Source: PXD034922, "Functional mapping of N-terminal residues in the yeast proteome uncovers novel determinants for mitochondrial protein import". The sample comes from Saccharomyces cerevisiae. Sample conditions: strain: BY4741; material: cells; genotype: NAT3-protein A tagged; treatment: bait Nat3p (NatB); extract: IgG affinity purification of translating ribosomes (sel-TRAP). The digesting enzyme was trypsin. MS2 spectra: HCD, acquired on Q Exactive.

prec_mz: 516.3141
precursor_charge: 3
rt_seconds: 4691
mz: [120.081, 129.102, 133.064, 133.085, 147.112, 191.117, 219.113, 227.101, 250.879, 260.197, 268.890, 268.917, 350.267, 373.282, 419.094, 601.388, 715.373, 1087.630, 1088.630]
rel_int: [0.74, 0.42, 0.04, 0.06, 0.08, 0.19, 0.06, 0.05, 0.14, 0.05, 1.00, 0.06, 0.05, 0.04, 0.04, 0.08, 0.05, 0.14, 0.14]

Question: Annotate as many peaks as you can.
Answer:
mz,ion
147.112,y_1 +K
260.197,y_2 +L
373.282,y_3 +L
601.388,y_5 +ID
1087.630,y_9
219.113,b_2 +FA
129.102,y_1-H2O
191.117,a_2
120.081,Imm-F
1088.630,y_9 M+1

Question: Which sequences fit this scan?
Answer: FALKPEFIIDLLK
Estimated probability: 99%

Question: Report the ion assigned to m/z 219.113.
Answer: At m/z 219.113 the ion is b_2, which denotes the first 2 residues (FA), charge 1+.